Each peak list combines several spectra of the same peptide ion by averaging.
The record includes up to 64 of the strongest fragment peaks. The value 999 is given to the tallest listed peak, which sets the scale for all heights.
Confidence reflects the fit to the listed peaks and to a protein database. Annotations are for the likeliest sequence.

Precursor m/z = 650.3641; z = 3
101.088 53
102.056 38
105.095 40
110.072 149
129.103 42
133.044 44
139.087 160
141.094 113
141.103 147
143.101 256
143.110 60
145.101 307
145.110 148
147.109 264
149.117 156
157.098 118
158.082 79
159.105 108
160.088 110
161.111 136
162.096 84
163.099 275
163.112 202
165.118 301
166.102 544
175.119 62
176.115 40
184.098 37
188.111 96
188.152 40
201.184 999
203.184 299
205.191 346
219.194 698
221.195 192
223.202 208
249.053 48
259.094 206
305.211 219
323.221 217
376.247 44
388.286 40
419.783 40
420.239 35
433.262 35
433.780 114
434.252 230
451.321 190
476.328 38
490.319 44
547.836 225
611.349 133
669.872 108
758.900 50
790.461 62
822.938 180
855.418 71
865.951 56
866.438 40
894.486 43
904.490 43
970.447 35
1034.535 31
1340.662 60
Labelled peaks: 451.321 (y1), 611.349 (y2), 855.418 (y4), 970.447 (y5), 434.252 (b1), 433.780 (b2²⁺), 490.319 (b3²⁺), 547.836 (b4²⁺), 669.872 (b6²⁺), 102.056 (imm E), 133.044 (imm C(cam)), 305.211 (whole tag)
Candidate: [+304.2054]-EK[+304.2054]LDEDC[+57.0215]K[+304.2054]
Conf.: 0.90
Also possible: none found
Monoisotopic mass: 1948.0704 Da; Share of listed intensity explained: 15%; Bonds covered: 6 of 7

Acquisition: The sample material stems from Escherichia coli. The method of fragmentation was HCD.